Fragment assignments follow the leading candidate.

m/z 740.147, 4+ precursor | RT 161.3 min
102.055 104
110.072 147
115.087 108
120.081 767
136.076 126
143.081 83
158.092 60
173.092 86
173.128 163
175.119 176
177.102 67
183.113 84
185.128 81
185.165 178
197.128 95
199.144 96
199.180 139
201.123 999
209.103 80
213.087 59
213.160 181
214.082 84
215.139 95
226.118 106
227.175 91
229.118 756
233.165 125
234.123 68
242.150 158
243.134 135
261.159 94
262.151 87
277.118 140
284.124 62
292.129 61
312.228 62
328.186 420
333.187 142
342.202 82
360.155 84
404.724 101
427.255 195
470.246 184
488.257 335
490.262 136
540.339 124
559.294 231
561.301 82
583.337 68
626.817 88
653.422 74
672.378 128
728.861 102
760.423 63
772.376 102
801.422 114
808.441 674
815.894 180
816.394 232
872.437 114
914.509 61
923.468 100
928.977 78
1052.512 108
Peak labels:
201.123	a2
120.081	immonium F
229.118	b2
808.441	y7
328.186	b3
816.394	y15^2+ isotope
427.255	b4
470.246	y4
213.160	internal LV
815.894	y15^2+
185.165	internal LV-CO
175.119	y1
242.150	internal QL
110.072	immonium H
333.187	y3
277.118	internal FE
199.180	internal LL-CO
243.134	internal LE
233.165	internal LF-CO
540.339	b5
872.437	y16^2+
1052.512	y9
226.118	internal PQ
102.055	immonium E
772.376	y14^2+
728.861	y13^2+
404.724	y7^2+
923.468	y8
199.144	internal VV
215.139	internal LE-CO
261.159	internal LF
227.175	internal LL
626.817	y11^2+
262.151	y2
173.092	internal TA
185.128	internal AL
209.103	internal HA
928.977	y17^2+
653.422	b6
312.228	internal LVV
292.129	internal SGF
158.092	y1-NH3
213.087	internal DP
ID: DLVVLLFETALLSSGFSLEDPQLHASR
Assignment confidence: high
Modified residues: none
Chemical formula: C134H213N33O42
Backbone bonds with an ion: 18 of 26
Precursor neutral mass: 2956.559 Da

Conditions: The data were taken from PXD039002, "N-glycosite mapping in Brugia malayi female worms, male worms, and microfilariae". The sample under study is from Brugia malayi. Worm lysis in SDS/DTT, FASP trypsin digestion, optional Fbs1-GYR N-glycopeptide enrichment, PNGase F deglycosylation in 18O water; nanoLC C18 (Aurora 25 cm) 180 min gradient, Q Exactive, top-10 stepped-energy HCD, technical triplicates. The sample: material: microfilariae; time: microfilariae; treatment: PNGase F deglycosylation in 18O water; extract: total tryptic peptides (no enrichment). Protein cleavage by trypsin. These are HCD spectra acquired on Q Exactive.